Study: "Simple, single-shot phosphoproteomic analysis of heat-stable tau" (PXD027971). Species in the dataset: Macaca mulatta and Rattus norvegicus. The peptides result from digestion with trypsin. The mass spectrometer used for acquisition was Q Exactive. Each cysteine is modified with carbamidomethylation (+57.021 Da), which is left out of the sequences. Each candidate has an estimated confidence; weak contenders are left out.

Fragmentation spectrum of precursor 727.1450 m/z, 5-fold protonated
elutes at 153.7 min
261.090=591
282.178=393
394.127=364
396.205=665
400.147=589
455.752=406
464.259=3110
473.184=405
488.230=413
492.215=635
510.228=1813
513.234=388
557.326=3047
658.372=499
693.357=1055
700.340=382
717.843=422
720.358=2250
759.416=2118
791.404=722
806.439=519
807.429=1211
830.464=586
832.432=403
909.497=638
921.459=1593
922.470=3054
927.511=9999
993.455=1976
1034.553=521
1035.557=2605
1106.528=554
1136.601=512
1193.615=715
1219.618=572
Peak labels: 557.326 (y5); 658.372 (y6); 759.416 (y7); 830.464 (y8); 927.511 (y9); 464.259 (y9²⁺); 510.228 (b5); 720.358 (b7); 791.404 (b8); 396.205 (b8²⁺); 993.455 (b10); 1106.528 (b11); 1219.618 (b12); 909.497 (y9-H2O); 455.752 (y9-NH3²⁺); 492.215 (b5-H2O); 488.230 (b10-H2O²⁺); 282.178 (PLA internal)
Best candidate: GHDLSPLASDILTNTSGSMDEGDDYLPATTPALEK
ID confidence: 0.90
Error: +0.1 ppm | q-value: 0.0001 | Observed mass: 3630.689 Da | Residues whose order the peaks leave open: G1-S5, P6-L7, S9-D10, T13-L26, P31-K35